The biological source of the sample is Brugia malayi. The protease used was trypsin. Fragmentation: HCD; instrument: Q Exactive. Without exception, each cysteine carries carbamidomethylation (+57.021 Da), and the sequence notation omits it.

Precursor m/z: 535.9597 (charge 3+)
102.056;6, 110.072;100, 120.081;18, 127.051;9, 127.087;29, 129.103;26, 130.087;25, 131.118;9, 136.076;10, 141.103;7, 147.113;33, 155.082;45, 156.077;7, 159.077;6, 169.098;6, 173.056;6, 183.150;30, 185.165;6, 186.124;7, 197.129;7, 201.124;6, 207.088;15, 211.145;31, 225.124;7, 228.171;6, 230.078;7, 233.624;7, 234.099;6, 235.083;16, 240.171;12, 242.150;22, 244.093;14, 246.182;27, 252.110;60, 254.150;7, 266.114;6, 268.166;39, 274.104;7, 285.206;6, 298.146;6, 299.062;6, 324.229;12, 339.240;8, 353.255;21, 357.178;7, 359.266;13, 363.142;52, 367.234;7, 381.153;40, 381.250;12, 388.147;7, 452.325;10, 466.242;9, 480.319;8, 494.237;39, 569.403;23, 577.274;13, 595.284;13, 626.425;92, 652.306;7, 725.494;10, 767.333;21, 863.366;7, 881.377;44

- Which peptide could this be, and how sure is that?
  HNEITGDNVGPLIVK 0.99

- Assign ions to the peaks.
  102.056: immonium E, 110.072: immonium H, 127.087: int. GP-CO, 129.103: y1-H2O, 130.087: y1-NH3, 147.113: y1, 155.082: int. GP, 159.077: int. TG, 173.056: int. GD, 183.150: int. PL-CO, 211.145: int. PL, 228.171: y2-H2O, 230.078: int. DN, 234.099: b2-H2O, 235.083: b2-NH3, 244.093: int. NE, 246.182: y2, 252.110: b2, 254.150: int. VGP, 268.166: int. GPL, 274.104: int. TGD, 285.206: y5++, 298.146: b5++, 324.229: int. PLI, 357.178: int. NEI, 359.266: y3, 363.142: b3-H2O, 367.234: int. VGPL, 381.153: b3, 381.250: int. GPLI, 388.147: int. TGDN, 466.242: a4, 494.237: b4, 569.403: y5, 577.274: b5-H2O, 595.284: b5, 626.425: y6, 652.306: b6, 725.494: y7, 767.333: b7, 863.366: b8-H2O, 881.377: b8

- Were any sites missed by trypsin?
  Missed sites: 0.